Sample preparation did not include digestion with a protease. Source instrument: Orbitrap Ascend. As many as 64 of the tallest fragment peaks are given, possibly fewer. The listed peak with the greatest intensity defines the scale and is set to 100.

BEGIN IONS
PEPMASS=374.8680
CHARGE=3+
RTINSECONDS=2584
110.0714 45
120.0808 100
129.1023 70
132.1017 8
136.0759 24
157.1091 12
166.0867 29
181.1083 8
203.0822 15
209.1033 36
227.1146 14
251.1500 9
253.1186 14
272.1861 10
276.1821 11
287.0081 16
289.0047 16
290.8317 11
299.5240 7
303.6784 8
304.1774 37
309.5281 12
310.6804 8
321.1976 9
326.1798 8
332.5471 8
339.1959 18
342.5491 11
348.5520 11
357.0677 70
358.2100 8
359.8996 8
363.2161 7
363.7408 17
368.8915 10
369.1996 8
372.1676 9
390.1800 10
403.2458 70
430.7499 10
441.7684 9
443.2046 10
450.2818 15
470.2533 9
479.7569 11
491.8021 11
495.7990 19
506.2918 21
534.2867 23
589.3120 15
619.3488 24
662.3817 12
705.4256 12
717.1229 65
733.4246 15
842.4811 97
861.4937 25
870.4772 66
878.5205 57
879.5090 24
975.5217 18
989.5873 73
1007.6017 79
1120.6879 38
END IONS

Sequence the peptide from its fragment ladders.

A precursor at m/z 374.8680 with charge 3+ means a neutral mass of 1121.582 Da.

Stepping through the y ions from the C-terminus, beginning from water plus a proton (19.018):
y1 166.0867: +147.0689 = F
y2 253.1186: +87.0319 = S
y3 390.1800: +137.0614 = H
y5 589.3120: +199.1320 = possibly A + K (order not shown)
Intact peptide (MH+) less the final y ion: 533.28 = an open gap

From the N-terminus, the b series, with one proton (1.007) as its origin:
b2 304.1774: +303.1701 = possibly F + R (order not shown)
b3 403.2458: +99.0684 = V
b4 534.2867: +131.0409 = M
b5 662.3817: +128.0950 = K
b6 733.4246: +71.0429 = A
b7 870.4772: +137.0526 = H
Last b ion to MH+ minus water: 234.10 = possibly A + Y, or F + S, or H + P (order not shown)

Combined: [303.1701 Da]VMKAHSF. These steps give only the mass of each gap.

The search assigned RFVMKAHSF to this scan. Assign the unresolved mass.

- RF: calculated 303.170, observed 303.1701
Its calculated mass is 1121.580 Da, and the precursor gives 1121.582.

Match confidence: confident
Labelled peaks:
110.0714 imm H
120.0808 imm F
166.0867 y(1)
253.1186 y(2)
276.1821 a(2)
304.1774 b(2)
358.2100 b(6)-H2O^2+
372.1676 y(3)-H2O
390.1800 y(3)
403.2458 b(3)
443.2046 y(4)-H2O
470.2533 b(8)-H2O^2+
506.2918 a(4)
534.2867 b(4)
589.3120 y(5)
662.3817 b(5)
705.4256 a(6)
733.4246 b(6)
842.4811 a(7)
870.4772 b(7)